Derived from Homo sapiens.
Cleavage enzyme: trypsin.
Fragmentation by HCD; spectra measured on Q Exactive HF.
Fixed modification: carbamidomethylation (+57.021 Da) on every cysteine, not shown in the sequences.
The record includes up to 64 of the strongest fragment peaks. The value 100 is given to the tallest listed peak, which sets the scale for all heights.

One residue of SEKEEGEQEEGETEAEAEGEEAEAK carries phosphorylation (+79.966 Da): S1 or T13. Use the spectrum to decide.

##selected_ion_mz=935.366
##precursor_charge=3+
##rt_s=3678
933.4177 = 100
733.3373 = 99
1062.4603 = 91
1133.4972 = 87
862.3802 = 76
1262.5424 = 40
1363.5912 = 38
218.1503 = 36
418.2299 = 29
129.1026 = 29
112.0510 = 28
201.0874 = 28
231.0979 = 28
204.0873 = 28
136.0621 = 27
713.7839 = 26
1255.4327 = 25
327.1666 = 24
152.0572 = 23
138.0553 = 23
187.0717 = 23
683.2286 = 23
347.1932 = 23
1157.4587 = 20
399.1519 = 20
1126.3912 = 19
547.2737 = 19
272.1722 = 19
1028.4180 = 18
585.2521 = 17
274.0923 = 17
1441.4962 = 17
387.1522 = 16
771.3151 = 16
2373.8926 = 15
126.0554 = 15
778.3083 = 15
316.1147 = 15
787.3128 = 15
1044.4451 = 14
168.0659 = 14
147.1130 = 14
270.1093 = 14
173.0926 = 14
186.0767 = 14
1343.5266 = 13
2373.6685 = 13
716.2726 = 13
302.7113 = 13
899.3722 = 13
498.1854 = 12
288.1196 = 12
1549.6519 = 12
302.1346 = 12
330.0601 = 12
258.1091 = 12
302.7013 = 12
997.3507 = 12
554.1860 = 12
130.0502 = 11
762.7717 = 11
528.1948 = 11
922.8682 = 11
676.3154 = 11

The observation of b5+ at 683.2286, b10+ at 1255.4327 and y13+ at 1363.5912 is consistent with S1 and inconsistent with T13. The site is S1: S[Phospho]EKEEGEQEEGETEAEAEGEEAEAK.

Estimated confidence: firm, 99%
Fragment matches: y1-H2O+ 129.1026, y1+ 147.1130, internal-EA-CO 173.0926, internal-EG 187.0717, internal-EA 201.0874, y2+ 218.1503, internal-ET 231.0979, internal-EQ 258.1091, internal-GET-H2O 270.1093, internal-GET 288.1196, internal-TEA 302.1346, internal-EEG 316.1147, b3-H3PO4+ 327.1666, y3+ 347.1932, internal-EQE 387.1522, y4+ 418.2299, y5+ 547.2737, b4+ 554.1860, b5-H3PO4+ 585.2521, y6+ 676.3154, b5+ 683.2286, y7+ 733.3373, b13-H2O++ 762.7717, b7-H3PO4+ 771.3151, b14-H3PO4++ 787.3128, y8+ 862.3802, b8-H3PO4+ 899.3722, b17-H3PO4++ 922.8682, y9+ 933.4177, b8+ 997.3507, b9-H3PO4+ 1028.4180, y10-H2O+ 1044.4451, y10+ 1062.4603, b9+ 1126.3912, y11+ 1133.4972, b10-H3PO4+ 1157.4587, b10+ 1255.4327, y12+ 1262.5424, b12-H3PO4+ 1343.5266, y13+ 1363.5912, b12+ 1441.4962, y15+ 1549.6519